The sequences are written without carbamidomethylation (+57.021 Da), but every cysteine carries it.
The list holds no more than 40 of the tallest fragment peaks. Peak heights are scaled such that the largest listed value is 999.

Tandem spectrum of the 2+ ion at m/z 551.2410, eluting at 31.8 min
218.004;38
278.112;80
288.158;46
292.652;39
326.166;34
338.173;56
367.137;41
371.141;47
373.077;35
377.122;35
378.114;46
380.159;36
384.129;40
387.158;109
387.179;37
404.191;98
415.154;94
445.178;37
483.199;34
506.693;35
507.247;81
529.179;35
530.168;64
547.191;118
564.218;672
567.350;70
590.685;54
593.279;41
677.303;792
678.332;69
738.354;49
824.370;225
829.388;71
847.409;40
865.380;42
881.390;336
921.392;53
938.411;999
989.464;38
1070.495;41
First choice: YGGFLCNDR - 99%
Modifications: only the fixed ones
Monoisotopic mass: 1100.4709 Da
Intensity explained: 71%
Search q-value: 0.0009
Matched peaks:
- 278.112: b3
- 387.158: y3-NH3
- 404.191: y3
- 547.191: y4-NH3
- 564.218: y4
- 677.303: y5
- 824.370: y6
- 881.390: y7
- 921.392: y8-NH3
- 938.411: y8

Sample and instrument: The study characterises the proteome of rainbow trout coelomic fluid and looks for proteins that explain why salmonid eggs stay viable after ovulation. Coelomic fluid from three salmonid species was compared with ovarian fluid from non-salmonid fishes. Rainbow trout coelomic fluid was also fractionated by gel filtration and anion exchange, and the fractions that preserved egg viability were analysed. enzyme=trypsin. Instrument | timsTOF Pro.